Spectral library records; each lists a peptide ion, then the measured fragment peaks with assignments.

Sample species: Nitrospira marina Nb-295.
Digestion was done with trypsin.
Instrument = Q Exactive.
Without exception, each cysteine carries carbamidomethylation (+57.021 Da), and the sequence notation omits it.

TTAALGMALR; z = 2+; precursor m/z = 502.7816
157.097 : 16
173.093 : 24
175.106 : 23 = a2
175.121 : 34 = y1
185.093 : 47 = b2-H2O
197.166 : 18
199.181 : 13
203.103 : 19 = b2
215.140 : 22
243.134 : 37
244.133 : 14
256.130 : 34 = b3-H2O
260.197 : 25
274.141 : 17 = b3
314.172 : 33
331.234 : 32
372.236 : 16
409.197 : 14
444.222 : 35
460.278 : 20
492.292 : 23
519.236 : 21
547.304 : 80 = y5
559.248 : 40
573.365 : 21
574.367 : 26
576.277 : 14
658.367 : 16
660.389 : 50 = y6
686.445 : 14
687.340 : 15
687.451 : 15
688.345 : 20
692.374 : 25
731.426 : 52 = y7
763.412 : 100
802.460 : 80 = y8
816.387 : 14
817.388 : 15
876.495 : 54
Match probability: 99%

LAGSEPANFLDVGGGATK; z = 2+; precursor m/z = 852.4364
157.134 : 16 = a2
169.097 : 6 = int. PA
175.119 : 5
185.129 : 22 = b2
197.129 : 4
217.081 : 4 = int. SE
230.150 : 4 = y2-H2O
242.150 : 8 = b3
256.093 : 6 = int. GSE-H2O
274.104 : 5 = int. GSE
283.140 : 7 = int. PAN
311.172 : 8 = b4-H2O
327.130 : 17
345.143 : 7 = int. AGSE
391.162 : 4
413.204 : 4
430.225 : 5
433.242 : 5 = y5
440.216 : 9 = b5-H2O
458.223 : 5 = b5
490.267 : 43 = y6
589.328 : 29 = y7
623.826 : 27 = y13^2
658.321 : 7 = int. PANFLD
704.361 : 27 = y8
817.443 : 27 = y9
964.517 : 23 = y10
1078.548 : 28 = y11
1149.598 : 9 = y12
1246.647 : 100 = y13
Match probability: 99%

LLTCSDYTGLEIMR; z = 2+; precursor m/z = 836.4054
159.091 : 16
175.118 : 27 = y1
199.179 : 61 = a2
215.138 : 6 = int. LT
227.174 : 53 = b2
234.090 : 11 = int. TC-CO
244.093 : 4
258.107 : 3
262.083 : 27 = int. TC
306.159 : 11 = y2
310.210 : 6 = b3-H2O
328.221 : 14 = b3
363.094 : 14 = int. CSD
419.240 : 21 = y3
430.167 : 5
446.131 : 4
458.233 : 18
464.142 : 13 = int. TCSD
470.240 : 4 = b4-H2O
498.231 : 4
543.248 : 7
548.281 : 17 = y4
661.369 : 4 = y5
718.385 : 42 = y6
756.395 : 5
819.433 : 62 = y7
885.447 : 4
982.497 : 52 = y8
1014.477 : 12
1015.478 : 17
1097.518 : 40 = y9
1127.560 : 16
1128.567 : 18
1135.597 : 5
1166.550 : 4 = y10-H2O
1184.552 : 100 = y10
1241.651 : 5
1344.583 : 56 = y11
1427.640 : 4
1445.630 : 60 = y12
Match probability: 99%

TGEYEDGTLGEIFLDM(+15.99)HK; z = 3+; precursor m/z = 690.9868
159.076 : 100 = b2
159.091 : 29
187.072 : 43 = int. GE
187.144 : 12
197.129 : 10
201.123 : 11
237.134 : 24
247.107 : 26
256.093 : 26 = int. DGT-H2O
265.118 : 36 = int. EY-CO
270.109 : 26 = b3-H2O
274.103 : 22 = int. DGT
284.171 : 30 = y2
288.119 : 79 = b3
293.114 : 34 = int. EY
300.155 : 11 = int. LGE
367.124 : 31
385.137 : 11
431.206 : 36 = y3
446.297 : 14
533.330 : 28
546.236 : 33 = y4
566.297 : 22
646.418 : 13
659.316 : 49 = y5
724.364 : 11
742.385 : 52 = y6-CH4SO
804.475 : 23
806.386 : 81 = y6
853.403 : 31
855.463 : 32
919.488 : 50
936.439 : 47
954.452 : 24
1006.543 : 65
1041.542 : 42 = y9-CH4SO
1048.518 : 13 = y8
1105.534 : 64 = y9
1154.623 : 22 = y10-CH4SO
1155.605 : 13
Match probability: 99%